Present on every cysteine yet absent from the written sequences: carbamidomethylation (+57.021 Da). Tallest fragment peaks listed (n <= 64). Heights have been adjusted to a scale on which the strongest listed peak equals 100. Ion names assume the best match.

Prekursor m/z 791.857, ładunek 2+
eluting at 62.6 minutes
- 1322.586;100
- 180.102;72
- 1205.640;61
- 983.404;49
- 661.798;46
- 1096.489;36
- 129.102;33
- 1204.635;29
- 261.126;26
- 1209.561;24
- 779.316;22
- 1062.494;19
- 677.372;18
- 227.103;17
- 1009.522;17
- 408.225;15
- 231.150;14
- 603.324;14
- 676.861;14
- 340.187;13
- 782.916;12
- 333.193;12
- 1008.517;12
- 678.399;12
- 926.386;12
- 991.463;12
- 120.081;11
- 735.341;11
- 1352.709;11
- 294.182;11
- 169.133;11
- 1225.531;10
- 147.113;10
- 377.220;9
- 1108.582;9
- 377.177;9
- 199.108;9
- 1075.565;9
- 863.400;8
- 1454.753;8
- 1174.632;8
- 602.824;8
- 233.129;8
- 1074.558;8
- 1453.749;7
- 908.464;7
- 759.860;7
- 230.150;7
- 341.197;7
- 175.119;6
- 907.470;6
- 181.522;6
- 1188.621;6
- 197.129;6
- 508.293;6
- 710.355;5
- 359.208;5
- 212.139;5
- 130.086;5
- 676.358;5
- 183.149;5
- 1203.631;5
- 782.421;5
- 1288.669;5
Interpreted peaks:
175.119: y1
377.177: y3
779.316: y7
926.386: y8
983.404: y9
1096.489: y10
1225.531: y11
1322.586: y12
661.798: y12++
261.126: b2
197.129: b2-CH4SO
294.182: b3-CH4SO
233.129: a2
759.860: parent-CH4SO++
340.187: internal PEL
120.081: imm(F)
Top hit: LM(ox)PELGFGTEDSDR - near certain
Explained intensity: 37%
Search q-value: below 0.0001
Order not shown by the fragments: L1-M2, G8-D11, S12-D13

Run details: Organism of origin: Lathyrus oleraceus. The sample was digested using trypsin. What were the spectra measured on? Orbitrap Eclipse.